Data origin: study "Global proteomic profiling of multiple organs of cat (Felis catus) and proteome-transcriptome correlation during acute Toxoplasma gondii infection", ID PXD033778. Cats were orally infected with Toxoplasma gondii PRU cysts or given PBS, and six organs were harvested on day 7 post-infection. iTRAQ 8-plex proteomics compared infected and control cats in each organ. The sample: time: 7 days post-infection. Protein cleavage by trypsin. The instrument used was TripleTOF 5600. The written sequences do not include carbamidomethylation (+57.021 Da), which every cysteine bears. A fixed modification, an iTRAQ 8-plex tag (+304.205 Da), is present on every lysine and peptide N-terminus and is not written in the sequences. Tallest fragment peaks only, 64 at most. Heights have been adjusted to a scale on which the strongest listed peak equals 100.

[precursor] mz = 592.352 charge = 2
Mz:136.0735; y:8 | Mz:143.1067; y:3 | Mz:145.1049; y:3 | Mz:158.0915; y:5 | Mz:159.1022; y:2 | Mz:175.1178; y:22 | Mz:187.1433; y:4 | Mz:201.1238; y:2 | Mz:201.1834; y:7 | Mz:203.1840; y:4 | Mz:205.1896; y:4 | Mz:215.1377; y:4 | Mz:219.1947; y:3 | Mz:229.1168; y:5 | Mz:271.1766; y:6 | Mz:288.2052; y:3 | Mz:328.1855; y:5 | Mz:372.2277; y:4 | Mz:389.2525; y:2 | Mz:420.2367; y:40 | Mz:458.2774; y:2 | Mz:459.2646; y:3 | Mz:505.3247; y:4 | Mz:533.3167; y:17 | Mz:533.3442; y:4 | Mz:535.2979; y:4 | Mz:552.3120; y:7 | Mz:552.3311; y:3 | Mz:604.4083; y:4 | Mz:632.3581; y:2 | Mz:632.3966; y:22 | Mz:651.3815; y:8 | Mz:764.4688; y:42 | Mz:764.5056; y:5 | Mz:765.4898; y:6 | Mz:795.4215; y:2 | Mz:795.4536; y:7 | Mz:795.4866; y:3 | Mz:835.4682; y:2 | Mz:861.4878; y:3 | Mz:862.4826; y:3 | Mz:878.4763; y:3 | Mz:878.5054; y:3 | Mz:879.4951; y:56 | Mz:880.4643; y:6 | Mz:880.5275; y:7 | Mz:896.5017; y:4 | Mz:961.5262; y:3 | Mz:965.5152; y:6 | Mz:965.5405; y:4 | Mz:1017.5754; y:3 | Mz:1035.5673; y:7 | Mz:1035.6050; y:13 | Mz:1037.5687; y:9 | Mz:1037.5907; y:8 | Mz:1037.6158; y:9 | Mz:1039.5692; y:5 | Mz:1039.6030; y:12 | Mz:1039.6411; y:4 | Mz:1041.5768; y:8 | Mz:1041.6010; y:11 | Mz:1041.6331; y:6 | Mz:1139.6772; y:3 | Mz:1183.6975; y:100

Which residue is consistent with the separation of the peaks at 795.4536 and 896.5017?
Difference 101.0481, in line with threonine (T) (residue mass 101.0477).

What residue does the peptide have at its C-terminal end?
Arginine, R.

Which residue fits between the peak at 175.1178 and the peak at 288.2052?
The step is 113.0874; leucine or isoleucine (L/I) has residue mass 113.0841 and matches it.

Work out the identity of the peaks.
175.12 -> y1 +R, 288.21 -> y2 +L, 389.25 -> y3 +T, 552.31 -> y4 +Y, 651.38 -> y5 +V, 764.47 -> y6 +L, 420.24 -> b1 +D, 533.32 -> b2 +L, 632.40 -> b3 +V, 795.45 -> b4 +Y, 896.50 -> b5 +T, 158.09 -> y1-NH3, 271.18 -> y2-NH3, 372.23 -> y3-NH3, 535.30 -> y4-NH3, 878.51 -> b5-H2O, 505.32 -> a2, 604.41 -> a3, 1183.70 -> parent, 136.07 -> imm Y

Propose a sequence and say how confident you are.
  DLVYTLR - 0.99

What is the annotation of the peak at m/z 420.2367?
For m/z 420.2367, the assignment is b1: the first residue (D), charge 1+.

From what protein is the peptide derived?
Titin (TTN, A0ABI8A553), residues 14834 to 14840.

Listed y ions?
y1, y2, y3, y4, y5 and y6.

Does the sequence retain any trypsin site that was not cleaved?
No missed sites.